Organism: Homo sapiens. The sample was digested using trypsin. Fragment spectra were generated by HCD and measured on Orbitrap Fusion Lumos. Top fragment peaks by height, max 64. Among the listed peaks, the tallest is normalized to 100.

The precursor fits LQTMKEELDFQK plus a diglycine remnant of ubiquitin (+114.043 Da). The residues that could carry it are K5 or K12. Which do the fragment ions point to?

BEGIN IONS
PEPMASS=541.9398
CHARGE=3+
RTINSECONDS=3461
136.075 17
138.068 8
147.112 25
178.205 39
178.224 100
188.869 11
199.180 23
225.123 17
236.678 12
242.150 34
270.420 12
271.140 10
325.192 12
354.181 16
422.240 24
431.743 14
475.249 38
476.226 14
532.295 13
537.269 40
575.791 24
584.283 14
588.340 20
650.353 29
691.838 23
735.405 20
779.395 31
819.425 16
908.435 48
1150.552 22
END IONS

K5 is the site: LQTMK[GG]EELDFQK. Placement on K5 fits y4 at 537.269, y6 at 779.395 and y7 at 908.435; placement on K12 does not.

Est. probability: 0.99
Fragment ions: 147.112 y1, 225.123 b2-NH3, 242.150 b2, 325.192 b3-H2O, 422.240 y3, 537.269 y4, 575.791 y8 2+, 650.353 y5, 691.838 y10 2+, 779.395 y6, 908.435 y7